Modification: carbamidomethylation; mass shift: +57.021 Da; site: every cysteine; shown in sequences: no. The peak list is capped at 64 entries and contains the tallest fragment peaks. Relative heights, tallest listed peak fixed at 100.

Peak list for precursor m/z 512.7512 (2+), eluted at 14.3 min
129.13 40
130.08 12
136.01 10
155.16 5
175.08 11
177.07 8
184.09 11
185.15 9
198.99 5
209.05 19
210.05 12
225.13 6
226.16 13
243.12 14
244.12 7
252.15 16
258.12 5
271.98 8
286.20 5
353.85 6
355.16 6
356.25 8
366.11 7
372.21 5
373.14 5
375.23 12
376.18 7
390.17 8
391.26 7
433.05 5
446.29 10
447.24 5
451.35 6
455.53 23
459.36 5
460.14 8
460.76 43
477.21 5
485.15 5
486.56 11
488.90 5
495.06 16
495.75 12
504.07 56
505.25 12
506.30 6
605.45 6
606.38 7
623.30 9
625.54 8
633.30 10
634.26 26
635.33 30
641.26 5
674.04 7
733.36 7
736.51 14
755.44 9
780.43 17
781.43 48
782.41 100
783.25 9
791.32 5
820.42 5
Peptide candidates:
1) QCLQENPK[Label:13C(6)15N(2)] (90%)
Mods: a heavy SILAC label on K8 | Calculated mass: 1023.4899 Da | Precursor mass error: -2.0 ppm | Share of listed intensity explained: 19% | Backbone bonds with an ion: 6 of 7 | Taxon: Homo sapiens | Measured neutral mass: 1023.488 Da | Order not shown by the fragments: Q1-C2
Fragment matches: y(1) (155.16) | y(2) (252.15) | y(3) (366.11) | y(4) (495.06) | y(5) (623.30) | y(6) (736.51) | y(4)-H2O (477.21) | y(5)-H2O (605.45) | y(5)-NH3 (606.38) | b(2)-NH3 (271.98) | b(5)-H2O (641.26) | b(6)-H2O (755.44) | precursor-H2O++ (504.07)

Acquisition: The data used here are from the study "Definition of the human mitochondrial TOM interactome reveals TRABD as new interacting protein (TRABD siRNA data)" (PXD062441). Taxon: Homo sapiens. The study maps the human mitochondrial TOM complex interactome and identifies TRABD as a new interactor. In this dataset, HEK293 cells were treated with TRABD siRNA or non-targeting siRNA, SILAC labelled, and lysates were mixed to measure the effect of TRABD knockdown on the cellular proteome, in four biological replicates with a label switch. Experimental condition: strain: HEK293 Flp-In T-REx; material: whole cell lysate; medium: SILAC DMEM high glucose with 10% dialyzed FBS; time: 72 h after siRNA transfection; silac mix: TRABD siRNA versus non-targeting siRNA. enzyme=trypsin. Mass spectrometer: Orbitrap Ascend. Fragmentation method: HCD. Fragment masses are of low resolution, good to about 0.5 m/z.